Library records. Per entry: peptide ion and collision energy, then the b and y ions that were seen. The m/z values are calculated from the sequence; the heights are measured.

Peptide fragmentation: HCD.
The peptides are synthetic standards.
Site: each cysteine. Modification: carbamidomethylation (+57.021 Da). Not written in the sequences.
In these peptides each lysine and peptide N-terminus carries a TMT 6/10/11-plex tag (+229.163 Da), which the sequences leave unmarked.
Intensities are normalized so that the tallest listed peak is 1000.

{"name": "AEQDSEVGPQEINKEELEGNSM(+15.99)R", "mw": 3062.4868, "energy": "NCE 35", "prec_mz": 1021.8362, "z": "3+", "mass_to_charge": [175.119, 301.207, 430.250, 558.308, 580.251, 673.335, 709.293, 760.367, 822.377, 832.927, 889.410, 951.420, 961.478, 988.478, 992.523, 1038.515, 1045.500, 1057.044, 1080.463, 1121.566, 1178.108, 1196.087, 1242.629, 1270.611, 1271.140, 1328.161, 1371.677, 1399.654, 1437.720, 1512.738, 1551.763, 1626.781], "height": [256, 279, 349, 186, 93, 860, 23, 233, 47, 23, 1000, 23, 47, 674, 93, 47, 512, 186, 23, 186, 93, 47, 186, 70, 47, 70, 70, 163, 23, 70, 23, 47], "annotation": ["y1", "b1", "b2", "b3", "y5", "b4", "y6", "b5", "y7", "y12++", "b6", "y8", "y14++", "b7", "b14++", "y16++", "b8", "b15++", "y9", "b16++", "b17++", "y19++", "b18++", "b10", "b19++", "b20++", "b21++", "b11", "y10", "b12", "y11", "b13"]}

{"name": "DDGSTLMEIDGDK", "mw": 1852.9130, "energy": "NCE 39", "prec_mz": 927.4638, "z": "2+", "mass_to_charge": [345.197, 376.276, 460.224, 491.303, 517.246, 548.324, 604.278, 663.351, 705.325, 776.435, 818.409, 905.478, 949.450, 1036.518, 1078.492, 1149.602, 1191.576, 1250.650, 1306.603, 1394.703, 1478.652], "height": [270, 1000, 610, 70, 120, 830, 220, 240, 300, 200, 400, 140, 290, 130, 330, 60, 40, 60, 240, 120, 110], "annotation": ["b1", "y1", "b2", "y2", "b3", "y3", "b4", "y4", "b5", "y5", "b6", "y6", "b7", "y7", "b8", "y8", "b9", "y9", "b10", "y11", "b12"]}

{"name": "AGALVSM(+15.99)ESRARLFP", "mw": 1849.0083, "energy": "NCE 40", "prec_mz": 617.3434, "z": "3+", "mass_to_charge": [116.071, 120.081, 263.139, 301.207, 358.229, 380.235, 423.751, 429.266, 488.272, 532.324, 542.350, 603.361, 641.418, 728.450, 846.494], "height": [450, 350, 120, 100, 70, 70, 430, 590, 80, 30, 1000, 110, 340, 120, 40], "annotation": ["y1", "immonium F", "y2", "b1", "b2", "y6++", "y7++", "b3", "y8++", "y4", "b4", "y5", "b5", "b6", "y7"]}

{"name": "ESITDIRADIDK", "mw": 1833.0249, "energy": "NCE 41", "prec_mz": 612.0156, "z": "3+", "mass_to_charge": [359.213, 360.210, 376.276, 446.245, 473.780, 491.303, 522.798, 530.322, 559.329, 587.835, 604.387, 615.830, 660.377, 719.414, 729.885, 738.417, 775.404, 790.451, 888.488], "height": [290, 40, 720, 300, 50, 230, 50, 1000, 190, 30, 250, 100, 100, 90, 80, 30, 890, 190, 70], "annotation": ["b1", "y4++", "y1", "b2", "y6++", "y2", "b7++", "y7++", "b3", "y8++", "y3", "b9++", "b4", "y4", "b11++", "y11++", "b5", "y5", "b6"]}

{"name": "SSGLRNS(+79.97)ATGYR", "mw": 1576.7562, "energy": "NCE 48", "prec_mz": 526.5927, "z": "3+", "mass_to_charge": [175.119, 317.202, 338.182, 365.724, 395.204, 404.234, 422.746, 461.256, 496.251, 567.289, 574.340], "height": [1000, 140, 70, 260, 190, 260, 90, 940, 240, 220, 310], "annotation": ["y1", "b1", "y2", "b5++", "y3", "b2", "b6++", "b3", "y4", "y5", "b4"]}

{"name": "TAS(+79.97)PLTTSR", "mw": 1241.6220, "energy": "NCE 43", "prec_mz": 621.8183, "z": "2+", "mass_to_charge": [175.119, 262.151, 331.218, 363.199, 402.255, 464.246, 577.330, 674.383, 779.390], "height": [1000, 240, 640, 240, 480, 290, 60, 880, 40], "annotation": ["y1", "y2", "b1", "y3", "b2", "y4", "y5", "y6", "b5"]}